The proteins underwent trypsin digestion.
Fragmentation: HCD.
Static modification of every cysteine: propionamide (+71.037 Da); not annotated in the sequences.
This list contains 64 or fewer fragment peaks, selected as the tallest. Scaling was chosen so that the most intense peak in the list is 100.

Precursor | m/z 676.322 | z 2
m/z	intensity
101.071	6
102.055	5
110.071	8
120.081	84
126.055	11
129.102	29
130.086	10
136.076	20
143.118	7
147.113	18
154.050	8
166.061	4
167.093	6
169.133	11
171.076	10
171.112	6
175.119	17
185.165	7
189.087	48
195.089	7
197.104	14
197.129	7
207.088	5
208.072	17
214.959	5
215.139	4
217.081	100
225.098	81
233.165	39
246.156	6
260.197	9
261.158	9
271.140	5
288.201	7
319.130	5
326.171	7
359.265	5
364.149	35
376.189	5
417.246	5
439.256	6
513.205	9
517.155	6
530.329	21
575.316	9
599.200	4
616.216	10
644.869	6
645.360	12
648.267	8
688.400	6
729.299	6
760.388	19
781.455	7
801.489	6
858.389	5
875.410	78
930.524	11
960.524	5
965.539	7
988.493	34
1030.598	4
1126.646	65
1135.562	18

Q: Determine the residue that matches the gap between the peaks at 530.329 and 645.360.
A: Observed difference: 115.031. Matching residue: aspartate (D). Residue mass: 115.027.

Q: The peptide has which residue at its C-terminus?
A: That is lysine (K).

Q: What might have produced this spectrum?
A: SEFIDDDGNVIK
Reliability: 0.99

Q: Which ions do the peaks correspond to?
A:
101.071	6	unassigned
102.055	5	immonium E
110.071	8	unassigned
120.081	84	immonium F
126.055	11	unassigned
129.102	29	y1-H2O
130.086	10	y1-NH3
136.076	20	unassigned
143.118	7	unassigned
147.113	18	y1
154.050	8	unassigned
166.061	4	unassigned
167.093	6	unassigned
169.133	11	unassigned
171.076	10	unassigned
171.112	6	unassigned
175.119	17	unassigned
185.165	7	unassigned
189.087	48	a2
195.089	7	unassigned
197.104	14	unassigned
197.129	7	unassigned
207.088	5	unassigned
208.072	17	unassigned
214.959	5	unassigned
215.139	4	unassigned
217.081	100	b2
225.098	81	unassigned
233.165	39	int. FI-CO
246.156	6	unassigned
260.197	9	y2
261.158	9	int. FI
271.140	5	int. GNV
288.201	7	unassigned
319.130	5	unassigned
326.171	7	unassigned
359.265	5	y3
364.149	35	b3
376.189	5	int. FID
417.246	5	unassigned
439.256	6	unassigned
513.205	9	unassigned
517.155	6	unassigned
530.329	21	y5
575.316	9	unassigned
599.200	4	unassigned
616.216	10	unassigned
644.869	6	unassigned
645.360	12	y6
648.267	8	unassigned
688.400	6	unassigned
729.299	6	unassigned
760.388	19	y7
781.455	7	unassigned
801.489	6	unassigned
858.389	5	y8-NH3
875.410	78	y8
930.524	11	unassigned
960.524	5	unassigned
965.539	7	unassigned
988.493	34	y9
1030.598	4	unassigned
1126.646	65	unassigned
1135.562	18	y10

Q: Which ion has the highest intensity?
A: m/z 217.081 is due to b2, that is, the first 2 residues (SE), charge 1+.